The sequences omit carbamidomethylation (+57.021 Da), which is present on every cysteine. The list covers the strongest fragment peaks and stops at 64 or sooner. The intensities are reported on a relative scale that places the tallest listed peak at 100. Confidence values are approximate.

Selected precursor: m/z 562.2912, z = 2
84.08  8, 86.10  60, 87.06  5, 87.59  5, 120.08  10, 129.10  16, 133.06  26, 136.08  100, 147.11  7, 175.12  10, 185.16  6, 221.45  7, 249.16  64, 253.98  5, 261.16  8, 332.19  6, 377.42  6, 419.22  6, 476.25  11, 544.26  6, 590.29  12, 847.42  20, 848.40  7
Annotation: {"147.11": "y1 +K", "261.16": "y2 +N", "332.19": "y3 +A", "419.22": "y4 +S", "476.25": "y5 +G", "590.29": "y6 +N", "847.42": "y9 +SGL", "129.10": "y1-H2O", "249.16": "a2", "84.08": "imm. K-NH3", "86.10": "imm. L/I", "87.06": "imm. N", "136.08": "imm. Y"}
Shortlist:
1. LYSGLNGSANK | 99%
Modifications: none
Chemical formula: C48H78N14O17
Theoretical neutral mass: 1122.5669 Da
Share of listed intensity explained: 79%
Species: Streptococcus pneumoniae
Observed mass: 1122.568 Da

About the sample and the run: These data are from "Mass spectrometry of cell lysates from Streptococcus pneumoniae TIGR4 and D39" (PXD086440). Organisms in this study: Streptococcus pneumoniae TIGR4 and Streptococcus pneumoniae D39. Experimental condition: strain: TIGR4; genotype: wild type; material: cell lysate; extract: size-exclusion fractions 4-5, >10 kDa, SDS-PAGE band. enzyme=trypsin. Note that the instrument was Q Exactive HF.